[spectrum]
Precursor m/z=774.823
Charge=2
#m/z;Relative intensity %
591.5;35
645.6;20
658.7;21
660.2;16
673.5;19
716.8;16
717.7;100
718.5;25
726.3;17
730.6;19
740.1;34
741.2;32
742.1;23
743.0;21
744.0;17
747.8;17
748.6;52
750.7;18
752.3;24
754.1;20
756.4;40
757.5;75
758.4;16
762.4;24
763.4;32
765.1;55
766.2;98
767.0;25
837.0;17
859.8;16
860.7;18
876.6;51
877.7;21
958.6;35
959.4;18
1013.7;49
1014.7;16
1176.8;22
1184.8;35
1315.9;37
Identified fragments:
y5	591.5
y8 +GNN	876.6
y9 +H	1013.7
y10 +Y	1176.8
y13++ +GAE	717.7
b6	673.5
b7 +G	730.6
b9 +NN	958.6
b11 +PE	1184.8
b12 +M	1315.9
b12++	658.7
precursor-H2O++	766.2
y8 iso1	877.7
b9 iso1	959.4
y9 iso1	1014.7
Best match: N(deam)GAEYHGNNPEMSK - 90%
PTMs: deamidation on N1
Elemental formula: C63H93N19O25S
Calculated monoisotopic mass: 1547.6311 Da
Backbone bonds with an ion: 8 of 13
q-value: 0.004
Measured neutral mass: 1547.631 Da
Order taken from the database: G2-E4, P10-E11, S13-K14

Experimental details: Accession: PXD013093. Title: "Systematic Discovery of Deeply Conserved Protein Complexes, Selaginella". Taxonomy: Selaginella moellendorffii. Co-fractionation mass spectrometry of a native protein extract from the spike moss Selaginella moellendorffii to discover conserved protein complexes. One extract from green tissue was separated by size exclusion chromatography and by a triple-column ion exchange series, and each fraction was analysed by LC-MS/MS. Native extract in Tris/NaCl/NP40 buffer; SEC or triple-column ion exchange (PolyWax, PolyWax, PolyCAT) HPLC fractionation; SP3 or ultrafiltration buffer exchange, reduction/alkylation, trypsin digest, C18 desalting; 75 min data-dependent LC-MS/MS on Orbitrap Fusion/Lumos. Sample details: run type: fraction series; material: green tissue; extract: native protein extract, size exclusion chromatography; fraction: SEC fraction 23. The digest was prepared with trypsin. Spectra were acquired on Orbitrap Fusion Lumos. MS2 resolution: low (0.5 m/z tolerance).